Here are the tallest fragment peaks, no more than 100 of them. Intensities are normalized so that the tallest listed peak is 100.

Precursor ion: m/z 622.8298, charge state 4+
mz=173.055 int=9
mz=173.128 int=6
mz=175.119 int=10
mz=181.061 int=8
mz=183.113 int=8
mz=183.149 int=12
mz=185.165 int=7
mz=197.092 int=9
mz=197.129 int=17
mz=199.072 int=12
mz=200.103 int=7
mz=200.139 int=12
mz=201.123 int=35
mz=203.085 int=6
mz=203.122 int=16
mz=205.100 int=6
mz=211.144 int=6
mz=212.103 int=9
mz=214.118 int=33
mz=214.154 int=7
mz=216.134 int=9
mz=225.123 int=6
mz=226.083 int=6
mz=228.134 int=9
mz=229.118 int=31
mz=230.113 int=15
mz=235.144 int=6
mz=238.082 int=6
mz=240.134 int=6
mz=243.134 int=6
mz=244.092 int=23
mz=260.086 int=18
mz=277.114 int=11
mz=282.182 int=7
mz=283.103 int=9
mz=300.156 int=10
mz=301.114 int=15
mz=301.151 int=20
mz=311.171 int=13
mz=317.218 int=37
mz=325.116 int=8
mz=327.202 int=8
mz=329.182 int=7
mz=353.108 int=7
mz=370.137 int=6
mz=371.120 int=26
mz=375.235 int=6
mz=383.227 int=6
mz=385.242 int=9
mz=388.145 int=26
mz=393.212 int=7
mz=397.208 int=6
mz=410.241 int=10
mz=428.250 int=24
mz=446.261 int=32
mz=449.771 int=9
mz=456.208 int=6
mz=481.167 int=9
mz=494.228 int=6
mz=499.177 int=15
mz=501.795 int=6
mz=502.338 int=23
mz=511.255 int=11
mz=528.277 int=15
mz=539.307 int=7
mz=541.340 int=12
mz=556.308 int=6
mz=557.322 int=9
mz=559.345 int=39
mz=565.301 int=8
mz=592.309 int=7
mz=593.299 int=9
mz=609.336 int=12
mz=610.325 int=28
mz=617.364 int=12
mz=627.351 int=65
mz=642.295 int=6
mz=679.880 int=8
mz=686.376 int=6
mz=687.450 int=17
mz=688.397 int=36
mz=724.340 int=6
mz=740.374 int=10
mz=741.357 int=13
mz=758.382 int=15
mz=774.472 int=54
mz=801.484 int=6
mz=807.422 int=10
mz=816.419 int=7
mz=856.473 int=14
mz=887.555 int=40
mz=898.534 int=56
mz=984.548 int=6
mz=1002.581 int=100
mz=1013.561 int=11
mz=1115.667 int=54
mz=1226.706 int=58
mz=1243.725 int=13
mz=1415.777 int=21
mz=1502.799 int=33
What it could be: {"VNLTQAMVESGDQIDLSKIEGIK": 0.99}
Modifications: none; Elemental formula: C106H182N28O38S; Monoisotopic mass: 2487.2891 Da; Precursor error: +0.4 ppm; Share of listed intensity explained: 65%; Cleavages seen: 17 of 22; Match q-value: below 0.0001; Species: Priestia megaterium; Order not shown by the fragments: V1-N2, V8-E9, S17-K18, G21-K23
What each peak is:
173.06 internal GD
173.13 internal LS-CO
183.11 internal LS-H2O
197.09 b2-NH3
200.10 internal QA
200.14 internal NL-CO
201.12 internal LS
203.09 internal AM
212.10 internal TQ-H2O
214.12 b2
216.13 internal SK
225.12 internal IE-H2O
228.13 internal NL
229.12 internal VE
230.11 internal TQ
243.13 internal IE
244.09 internal DQ
260.09 internal SGD
300.16 internal IEG
301.11 internal GDQ
301.15 internal TQA
311.17 internal NLT-H2O
317.22 y3
327.20 b3
329.18 internal NLT
388.15 internal SGDQ
410.24 b4-H2O
428.25 b4
446.26 y4
501.80 y9++
556.31 b5
559.35 y5
609.34 b6-H2O
610.33 b6-NH3
627.35 b6
679.88 y12++
740.37 b7-H2O
741.36 b7-NH3
758.38 b7
774.47 y7
807.42 y15-H2O++
887.56 y8
1002.58 y9
1115.67 y10
1226.71 y11-NH3
1243.73 y11
1415.78 y13
1502.80 y14

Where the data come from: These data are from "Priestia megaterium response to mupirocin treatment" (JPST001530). Species: Priestia megaterium NBRC 15308 = ATCC 14581. Proteins were proteolysed with trypsin. Analysis was carried out on Q Exactive.